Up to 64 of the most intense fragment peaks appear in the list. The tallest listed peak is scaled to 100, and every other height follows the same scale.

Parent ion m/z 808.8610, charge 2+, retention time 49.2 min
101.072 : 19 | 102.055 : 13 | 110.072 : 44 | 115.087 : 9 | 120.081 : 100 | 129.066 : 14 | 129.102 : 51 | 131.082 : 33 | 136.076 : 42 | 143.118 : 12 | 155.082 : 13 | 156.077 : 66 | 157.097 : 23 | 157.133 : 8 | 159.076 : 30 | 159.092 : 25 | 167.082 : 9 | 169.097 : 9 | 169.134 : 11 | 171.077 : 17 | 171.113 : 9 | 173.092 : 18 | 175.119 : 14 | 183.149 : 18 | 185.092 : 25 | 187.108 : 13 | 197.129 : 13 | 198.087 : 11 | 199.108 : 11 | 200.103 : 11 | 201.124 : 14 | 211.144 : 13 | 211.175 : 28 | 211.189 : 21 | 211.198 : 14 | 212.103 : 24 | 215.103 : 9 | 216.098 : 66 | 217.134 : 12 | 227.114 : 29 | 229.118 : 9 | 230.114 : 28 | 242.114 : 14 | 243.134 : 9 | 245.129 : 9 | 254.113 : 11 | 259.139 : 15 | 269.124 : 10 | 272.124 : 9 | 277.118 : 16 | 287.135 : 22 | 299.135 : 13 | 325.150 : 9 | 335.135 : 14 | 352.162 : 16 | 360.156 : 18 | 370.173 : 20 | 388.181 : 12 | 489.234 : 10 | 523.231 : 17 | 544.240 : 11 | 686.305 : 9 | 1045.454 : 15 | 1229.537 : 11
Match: SAGATPSPFDC[Carbamidomethyl]WLAH, very strong
Modifications: carbamidomethylation on C11; Elemental formula: C72H101N19O22S; Precursor error: -0.9 ppm; Explained intensity: 63%; Bond coverage: 8 of 14; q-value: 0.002; Order not fixed by the main ion series: S1-A2, P6-S7, P8-D10, C11-L13
Marked peaks: 101.072 -> internal AG-CO | 110.072 -> imm H | 120.081 -> imm F | 129.066 -> internal AG | 131.082 -> a2 | 155.082 -> internal AT-H2O | 156.077 -> y1 | 157.097 -> internal PS-CO | 159.076 -> b2 | 159.092 -> imm W | 167.082 -> internal PS-H2O | 171.113 -> internal TP-CO | 173.092 -> internal AT | 185.092 -> internal PS | 198.087 -> b3-H2O | 199.108 -> internal TP | 200.103 -> internal AGA | 212.103 -> internal GAT-H2O | 216.098 -> b3 | 217.134 -> internal PF-CO | 227.114 -> y2 | 230.114 -> internal GAT | 245.129 -> internal PF | 259.139 -> a4 | 269.124 -> b4-H2O | 287.135 -> b4 | 360.156 -> internal PFD | 370.173 -> b5-H2O | 388.181 -> b5 | 523.231 -> y8^2 | 544.240 -> internal PSPFD | 686.305 -> y5 | 1045.454 -> y8 | 1229.537 -> y10

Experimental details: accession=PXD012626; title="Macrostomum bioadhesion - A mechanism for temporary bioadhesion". In terms of species, the sample is from Macrostomum lignano. Conditions of this sample: strain: DV1. Cleavage enzyme: trypsin. Fragmentation was carried out by HCD, with Q Exactive as the instrument.